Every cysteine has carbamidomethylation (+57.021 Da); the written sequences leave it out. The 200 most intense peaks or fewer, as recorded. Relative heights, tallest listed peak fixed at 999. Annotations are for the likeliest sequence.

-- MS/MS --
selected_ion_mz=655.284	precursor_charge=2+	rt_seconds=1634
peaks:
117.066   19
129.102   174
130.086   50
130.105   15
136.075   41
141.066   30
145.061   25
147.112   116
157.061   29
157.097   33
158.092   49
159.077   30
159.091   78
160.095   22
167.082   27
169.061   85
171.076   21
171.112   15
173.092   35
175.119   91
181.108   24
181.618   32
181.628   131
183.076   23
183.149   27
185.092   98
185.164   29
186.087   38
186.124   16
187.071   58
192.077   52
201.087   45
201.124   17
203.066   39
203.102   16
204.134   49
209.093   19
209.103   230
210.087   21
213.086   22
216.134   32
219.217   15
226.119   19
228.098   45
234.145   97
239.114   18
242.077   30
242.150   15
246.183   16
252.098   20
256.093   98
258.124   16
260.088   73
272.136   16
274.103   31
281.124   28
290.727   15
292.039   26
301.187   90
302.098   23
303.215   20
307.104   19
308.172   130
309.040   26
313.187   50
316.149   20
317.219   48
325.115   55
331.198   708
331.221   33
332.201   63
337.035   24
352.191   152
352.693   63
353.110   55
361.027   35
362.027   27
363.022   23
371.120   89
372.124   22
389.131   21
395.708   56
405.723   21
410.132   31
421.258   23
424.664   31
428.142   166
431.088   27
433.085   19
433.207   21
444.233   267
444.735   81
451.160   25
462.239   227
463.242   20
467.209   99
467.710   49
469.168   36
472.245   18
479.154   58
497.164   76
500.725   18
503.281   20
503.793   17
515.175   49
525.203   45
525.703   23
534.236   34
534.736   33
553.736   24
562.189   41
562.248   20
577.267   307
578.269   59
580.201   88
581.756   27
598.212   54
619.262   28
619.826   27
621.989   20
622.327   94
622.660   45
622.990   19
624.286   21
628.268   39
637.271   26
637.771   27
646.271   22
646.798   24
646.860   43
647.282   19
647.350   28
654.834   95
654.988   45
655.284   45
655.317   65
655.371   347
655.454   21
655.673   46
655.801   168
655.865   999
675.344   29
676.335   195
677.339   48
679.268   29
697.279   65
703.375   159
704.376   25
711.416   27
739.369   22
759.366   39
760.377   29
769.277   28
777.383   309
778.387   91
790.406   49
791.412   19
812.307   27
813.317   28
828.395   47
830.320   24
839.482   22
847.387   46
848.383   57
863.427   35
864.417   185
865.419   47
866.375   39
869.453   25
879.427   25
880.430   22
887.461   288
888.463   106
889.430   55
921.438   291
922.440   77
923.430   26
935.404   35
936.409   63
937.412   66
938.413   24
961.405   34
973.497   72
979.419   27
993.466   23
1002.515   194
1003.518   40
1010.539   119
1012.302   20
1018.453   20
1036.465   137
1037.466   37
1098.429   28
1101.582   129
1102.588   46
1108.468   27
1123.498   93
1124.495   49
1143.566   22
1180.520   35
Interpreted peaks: int(GS-28) 117.07, y1-18 129.10, y1-17 130.09, y1-18 M+1 130.11, int(GS) 145.06, y1 147.11, int(PS-28) 157.10, a2 159.08, int(PS-18) 167.08, b2-18 169.06, int(PS) 185.09, b2 187.07, int(TV) 201.12, int(SD) 203.07, y2-18 216.13, y2 234.15, int(GSD-18) 242.08, b3-18 256.09, int(GSD) 260.09, b3 274.10, y3-18 313.19, int(TVD) 316.15, y3 331.20, y3 M+1 332.20, b4-18 371.12, b4-18 M+1 372.12, b4 389.13, b5-18 428.14, y4-18 444.23, y4 462.24, y4 M+1 463.24, b6-18 515.18, y11-17(2+) 553.74, y11(2+) 562.25, y5 577.27, y5 M+1 578.27, y12-18(2+) 581.76, prec(2+) 655.28, y6 676.34, y6 M+1 677.34, y7-18 759.37, y7 777.38, y7 M+1 778.39, b9-18 830.32, y8-17 847.39, y8 864.42, y8 M+1 865.42, y9 921.44, y9 M+1 922.44, y10-18 1018.45, y10 1036.47, y10 M+1 1037.47, y11 1123.50, y11 M+1 1124.50, y12 1180.52
Matches:
  EGSDGSTVDMPSK, almost certain
PTMs: none; Elemental formula: C51H84N14O24S; Theoretical neutral mass: 1308.5504 Da; Explained intensity: 39%; Cleavages seen: 12 of 12; Residues whose order the peaks leave open: none

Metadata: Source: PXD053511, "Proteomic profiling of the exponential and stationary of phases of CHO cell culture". The sample is from Cricetulus griseus. The sample: strain: CHO-K1GS (non-antibody producing); material: cell pellet; medium: CD FortiCHO with 4 mM L-glutamine; treatment: cycloheximide before harvest; dose: 100 µg/ml for 5 min; time: 96 h (exponential phase). The digesting enzyme was trypsin. These are HCD spectra acquired on Orbitrap Eclipse.